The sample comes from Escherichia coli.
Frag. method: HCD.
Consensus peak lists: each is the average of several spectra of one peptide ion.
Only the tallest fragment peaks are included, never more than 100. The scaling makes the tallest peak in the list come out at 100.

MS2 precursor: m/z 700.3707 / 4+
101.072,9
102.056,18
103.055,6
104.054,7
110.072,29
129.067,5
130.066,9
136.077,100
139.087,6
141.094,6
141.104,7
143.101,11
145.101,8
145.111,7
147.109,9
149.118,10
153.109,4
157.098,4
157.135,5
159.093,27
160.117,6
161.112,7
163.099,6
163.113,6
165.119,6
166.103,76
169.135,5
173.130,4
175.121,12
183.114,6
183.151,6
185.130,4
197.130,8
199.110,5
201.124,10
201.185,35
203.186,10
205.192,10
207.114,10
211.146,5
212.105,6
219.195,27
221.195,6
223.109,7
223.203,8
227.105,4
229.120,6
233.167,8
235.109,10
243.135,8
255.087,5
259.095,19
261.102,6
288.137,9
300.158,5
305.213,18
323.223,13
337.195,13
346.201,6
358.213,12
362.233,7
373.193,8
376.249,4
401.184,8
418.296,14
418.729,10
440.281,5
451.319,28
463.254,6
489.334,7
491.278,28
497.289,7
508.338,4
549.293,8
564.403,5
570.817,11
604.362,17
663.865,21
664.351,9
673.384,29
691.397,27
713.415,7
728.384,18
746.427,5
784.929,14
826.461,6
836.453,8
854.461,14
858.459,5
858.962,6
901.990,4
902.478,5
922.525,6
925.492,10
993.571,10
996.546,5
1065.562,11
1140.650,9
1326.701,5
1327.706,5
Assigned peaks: 102.056: E immonium, 136.077: Y immonium, 159.093: W immonium, 175.121: y1, 305.213: intact tag, 362.233: b1, 491.278: b2, 497.289: y6²⁺, 570.817: y7²⁺, 604.362: b3, 663.865: y8²⁺, 673.384: b4-H2O, 691.397: b4, 728.384: y9²⁺, 784.929: y10²⁺, 826.461: a5, 836.453: b5-H2O, 854.461: b5, 858.459: y11²⁺, 858.962: y11²⁺ iso1, 901.990: y12²⁺, 902.478: y12²⁺ iso1, 922.525: y5, 925.492: b6, 993.571: y6, 996.546: b7, 1065.562: b8-H2O, 1140.650: y7, 1326.701: y8, 1327.706: y8 iso1
Matches:
- [iTRAQ8plex]-GEISYAASFIEWFAEEGK[iTRAQ8plex]R - very strong, 99%
Modifications: an iTRAQ 8-plex tag on the N-terminus and an iTRAQ 8-plex tag on K18
Chemical formula: C115[13C]14H192N30[15N]2O37
Monoisotopic mass: 2797.4537 Da
Share of listed intensity explained: 41%
Bond coverage: 15 of 18
From protein: Succinate-semialdehyde dehydrogenase [NADP(+)] GabD (gabD, P25526)
Location: 107-125
Order not shown by the fragments: E15-K18